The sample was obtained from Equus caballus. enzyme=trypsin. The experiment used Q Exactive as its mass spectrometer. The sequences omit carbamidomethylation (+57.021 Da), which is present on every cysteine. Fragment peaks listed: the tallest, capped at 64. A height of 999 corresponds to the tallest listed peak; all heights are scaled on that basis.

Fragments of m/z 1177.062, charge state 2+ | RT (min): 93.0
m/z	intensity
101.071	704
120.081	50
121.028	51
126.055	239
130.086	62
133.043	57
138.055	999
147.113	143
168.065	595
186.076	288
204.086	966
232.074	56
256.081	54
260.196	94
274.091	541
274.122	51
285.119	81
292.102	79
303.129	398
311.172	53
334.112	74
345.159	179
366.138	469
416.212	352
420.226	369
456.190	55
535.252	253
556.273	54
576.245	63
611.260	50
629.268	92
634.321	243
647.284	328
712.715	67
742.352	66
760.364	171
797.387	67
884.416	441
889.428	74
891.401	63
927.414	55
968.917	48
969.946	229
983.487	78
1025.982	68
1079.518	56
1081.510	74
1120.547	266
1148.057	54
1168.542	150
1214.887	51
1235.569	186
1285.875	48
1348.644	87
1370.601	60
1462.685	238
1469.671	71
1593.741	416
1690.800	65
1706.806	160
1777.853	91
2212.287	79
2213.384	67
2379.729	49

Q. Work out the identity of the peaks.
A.
y1 +K 147.113
y2 +L 260.196
y3 +C 420.226
y4 +D 535.252
y5 +V 634.321
y6 +Y 797.387
y7 +S 884.416
y8 +V 983.487
y9 +H 1120.547
y10 +D 1235.569
y11 +L 1348.644
y12 +N 1462.685
y13 +M 1593.741
y14 +I 1706.806
y15 +A 1777.853
y15^2 889.428
y17^2 +IC 1025.982
b3 +SSQ 303.129
b4 +I 416.212
b5 +C 576.245
b6 +A 647.284
b7 +I 760.364
b8 +M 891.401
b12 1370.601
b13 +V 1469.671
y1-NH3 130.086
y18-NH3^2 1081.510
b3-H2O 285.119
b6-H2O 629.268
b7-H2O 742.352
precursor-NH3^2 1168.542
internal CA 232.074
internal IC 274.122
internal ICA 345.159
imm. Q 101.071
imm. C(cam) 133.043

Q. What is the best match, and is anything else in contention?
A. SSQICAIMNLDHVSYVDCLK (prob. 0.90)

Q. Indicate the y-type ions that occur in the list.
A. y1, y2, y3, y4, y5, y6, y7, y8, y9, y10, y11, y12, y13, y14, y15 and y17.

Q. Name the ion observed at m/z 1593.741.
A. m/z 1593.741 is identified as y13, representing the last 13 residues (MNLDHVSYVDCLK), charge 1+.

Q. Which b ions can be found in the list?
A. b3, b4, b5, b6, b7, b8, b12 and b13.